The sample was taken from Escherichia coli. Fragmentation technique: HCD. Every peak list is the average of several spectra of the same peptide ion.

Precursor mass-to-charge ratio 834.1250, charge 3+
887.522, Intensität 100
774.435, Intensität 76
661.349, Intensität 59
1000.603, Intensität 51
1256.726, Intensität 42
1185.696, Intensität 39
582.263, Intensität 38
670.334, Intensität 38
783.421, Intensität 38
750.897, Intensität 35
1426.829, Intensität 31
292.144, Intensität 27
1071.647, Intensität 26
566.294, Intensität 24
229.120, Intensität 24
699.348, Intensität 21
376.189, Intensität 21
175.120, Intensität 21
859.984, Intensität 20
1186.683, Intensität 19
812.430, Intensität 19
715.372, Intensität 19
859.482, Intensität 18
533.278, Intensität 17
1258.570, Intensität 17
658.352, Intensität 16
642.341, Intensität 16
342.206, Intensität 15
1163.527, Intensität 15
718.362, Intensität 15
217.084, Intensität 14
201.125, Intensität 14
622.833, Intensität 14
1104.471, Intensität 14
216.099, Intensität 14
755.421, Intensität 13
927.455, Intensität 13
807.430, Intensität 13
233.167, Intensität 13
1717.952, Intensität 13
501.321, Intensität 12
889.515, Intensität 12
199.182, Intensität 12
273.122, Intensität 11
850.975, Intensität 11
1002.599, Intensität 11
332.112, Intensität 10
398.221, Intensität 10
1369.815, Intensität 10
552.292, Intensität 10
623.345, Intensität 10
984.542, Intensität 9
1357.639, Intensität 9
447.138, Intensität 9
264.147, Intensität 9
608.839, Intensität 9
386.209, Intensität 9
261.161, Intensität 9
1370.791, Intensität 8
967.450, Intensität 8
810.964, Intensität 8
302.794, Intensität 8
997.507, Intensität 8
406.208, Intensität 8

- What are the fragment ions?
  * 175.120 = y1+
* 501.321 = y4+
* 661.349 = y5+
* 774.435 = y6+
* 887.522 = y7+
* 1000.603 = y8+
* 1071.647 = y9+
* 1185.696 = y10+
* 1256.726 = y11+
* 1369.815 = y12+
* 1426.829 = y13+
* 810.964 = y14++
* 1717.952 = y15+
* 859.482 = y15++
* 984.542 = y17++
* 386.209 = b4+
* 533.278 = b5+
* 670.334 = b6+
* 783.421 = b7+
* 566.294 = b10++
* 622.833 = b11++
* 658.352 = b12++
* 715.372 = b13++
* 750.897 = b14++
* 807.430 = b15++
* 850.975 = y15-NH3++
* 642.341 = a6+
* 755.421 = a7+
* 216.099 = int. SQ
* 264.147 = int. PH[+57.0215]-CO
* 273.122 = int. GSQ
* 292.144 = int. PH[+57.0215]
* 398.221 = int. FHI
* 623.345 = b11++ isotope
* 859.984 = y15++ isotope
* 1186.683 = y10+ isotope

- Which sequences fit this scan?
  LGSQFHIPH[+57.0215]GLANALLIC[+57.0215]NVIR, secure, 99%

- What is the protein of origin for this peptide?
  Bifunctional aldehyde-alcohol dehydrogenase AdhE (adhE, P0A9Q7), residues 729 to 750.